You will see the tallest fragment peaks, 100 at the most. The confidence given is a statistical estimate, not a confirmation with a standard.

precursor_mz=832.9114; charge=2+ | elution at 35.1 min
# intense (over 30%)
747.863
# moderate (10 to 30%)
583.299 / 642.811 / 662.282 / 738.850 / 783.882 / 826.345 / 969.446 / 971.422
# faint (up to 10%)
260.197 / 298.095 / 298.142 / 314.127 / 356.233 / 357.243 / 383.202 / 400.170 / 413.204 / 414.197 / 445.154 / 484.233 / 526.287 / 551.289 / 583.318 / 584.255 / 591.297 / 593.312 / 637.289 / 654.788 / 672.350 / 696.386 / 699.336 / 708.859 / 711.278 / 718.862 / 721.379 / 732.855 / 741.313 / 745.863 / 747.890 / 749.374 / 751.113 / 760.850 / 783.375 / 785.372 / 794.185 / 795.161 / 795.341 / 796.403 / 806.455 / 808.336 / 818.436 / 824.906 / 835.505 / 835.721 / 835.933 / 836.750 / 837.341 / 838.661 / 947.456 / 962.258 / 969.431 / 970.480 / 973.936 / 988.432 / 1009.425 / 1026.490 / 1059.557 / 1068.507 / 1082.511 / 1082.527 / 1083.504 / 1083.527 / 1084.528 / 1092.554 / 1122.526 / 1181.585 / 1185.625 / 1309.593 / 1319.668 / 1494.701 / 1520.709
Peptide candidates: {"VAPDTVIHC[+57.0215]EGEPIK": "secure"}
Calculated monoisotopic mass: 1663.8240 Da
Precursor error: -9.4 ppm
Explained intensity: 35%
Bonds covered: 10 of 14
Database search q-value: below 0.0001
Observed mass: 1663.808 Da
Specificity: one end was not made by the enzyme
Explained peaks: 260.197 is y2+; 357.243 is y3+; 484.233 is b5+; 526.287 is y5-NH3+; 583.318 is b6+; 591.297 is y10++; 654.788 is b12++; 672.350 is y6+; 696.386 is b7+; 699.336 is y12++; 738.850 is y13-H2O++; 747.863 is y13++; 783.375 is y14++; 969.446 is y8+; 1082.527 is y9+; 1122.526 is b10+; 1181.585 is y10+; 1494.701 is y13+

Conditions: Sample details: organism: Macaca fascicularis; material: sperm. The peptides result from digestion with trypsin. Acquisition was done on timsTOF Pro.